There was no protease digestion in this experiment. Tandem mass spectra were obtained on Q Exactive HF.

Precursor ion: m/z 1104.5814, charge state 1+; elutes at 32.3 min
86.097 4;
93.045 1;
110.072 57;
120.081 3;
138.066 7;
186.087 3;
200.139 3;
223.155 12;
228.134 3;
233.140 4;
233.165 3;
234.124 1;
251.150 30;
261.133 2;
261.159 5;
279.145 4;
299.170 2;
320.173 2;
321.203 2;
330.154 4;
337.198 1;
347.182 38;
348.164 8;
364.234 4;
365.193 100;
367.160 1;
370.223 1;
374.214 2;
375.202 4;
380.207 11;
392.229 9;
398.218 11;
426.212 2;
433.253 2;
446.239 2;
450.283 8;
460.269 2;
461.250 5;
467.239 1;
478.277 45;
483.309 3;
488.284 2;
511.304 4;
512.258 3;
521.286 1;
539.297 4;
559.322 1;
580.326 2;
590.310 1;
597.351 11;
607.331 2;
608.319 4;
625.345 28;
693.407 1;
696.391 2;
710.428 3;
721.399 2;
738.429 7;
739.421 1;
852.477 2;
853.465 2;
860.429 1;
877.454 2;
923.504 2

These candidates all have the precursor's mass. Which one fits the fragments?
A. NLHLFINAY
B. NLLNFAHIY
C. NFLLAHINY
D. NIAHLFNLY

NLHLFINAY, candidate A. Matches among the b and y ions: 9 for A, 3 for B, 5 for C and 5 for D.

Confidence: high, 99%
Peak annotations: 367.160 [y3], 877.454 [y7], 228.134 [b2], 365.193 [b3], 478.277 [b4], 625.345 [b5], 738.429 [b6], 852.477 [b7], 923.504 [b8], 860.429 [y7-NH3], 460.269 [b4-H2O], 461.250 [b4-NH3], 607.331 [b5-H2O], 608.319 [b5-NH3], 721.399 [b6-NH3], 200.139 [a2], 337.198 [a3], 450.283 [a4], 597.351 [a5], 186.087 [int. NA], 223.155 [int. LH-CO], 233.165 [int. LF-CO], 251.150 [int. LH], 261.159 [int. LF], 299.170 [int. INA], 364.234 [int. LHL], 375.202 [int. FIN], 398.218 [int. HLF], 446.239 [int. FINA], 488.284 [int. LFIN], 511.304 [int. LHLF], 86.097 [imm L/I], 110.072 [imm H], 120.081 [imm F]